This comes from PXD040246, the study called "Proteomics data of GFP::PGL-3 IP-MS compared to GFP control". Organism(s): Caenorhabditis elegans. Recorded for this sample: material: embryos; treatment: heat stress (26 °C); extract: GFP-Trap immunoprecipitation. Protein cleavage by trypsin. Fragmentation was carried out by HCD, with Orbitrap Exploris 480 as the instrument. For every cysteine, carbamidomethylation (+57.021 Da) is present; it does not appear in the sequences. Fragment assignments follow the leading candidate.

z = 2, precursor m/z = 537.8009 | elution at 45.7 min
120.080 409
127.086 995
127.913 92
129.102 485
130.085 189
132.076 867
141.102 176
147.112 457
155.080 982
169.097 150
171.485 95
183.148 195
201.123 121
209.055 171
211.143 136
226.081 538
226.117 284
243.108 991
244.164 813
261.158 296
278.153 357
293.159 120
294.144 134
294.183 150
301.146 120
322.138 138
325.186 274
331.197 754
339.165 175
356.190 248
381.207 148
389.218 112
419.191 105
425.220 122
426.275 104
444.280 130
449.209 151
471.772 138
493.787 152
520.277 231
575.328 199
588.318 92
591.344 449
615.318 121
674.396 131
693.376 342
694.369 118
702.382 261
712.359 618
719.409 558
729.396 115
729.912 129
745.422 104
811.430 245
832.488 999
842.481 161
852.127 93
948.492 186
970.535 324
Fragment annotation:
147.112  y1
244.164  y2
331.197  y3
444.280  y4
591.344  y5
719.409  y6
832.488  y7
243.108  b2
356.190  b3
129.102  y1-H2O
130.085  y1-NH3
702.382  y6-NH3
471.772  y8-H2O^2+
226.081  b2-NH3
339.165  b3-NH3
201.123  internal LS
261.158  internal FL
389.218  internal LQF
120.080  Imm-F
Best candidate: NQLQFLSPK, 99%
Formula: C49H79N13O14 | Calculated monoisotopic mass: 1073.5869 Da | Matched intensity: 46% | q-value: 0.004 | Neutral mass: 1073.587 Da | Cleavage: one end was not made by the enzyme | Residues whose order the peaks leave open: N1-Q2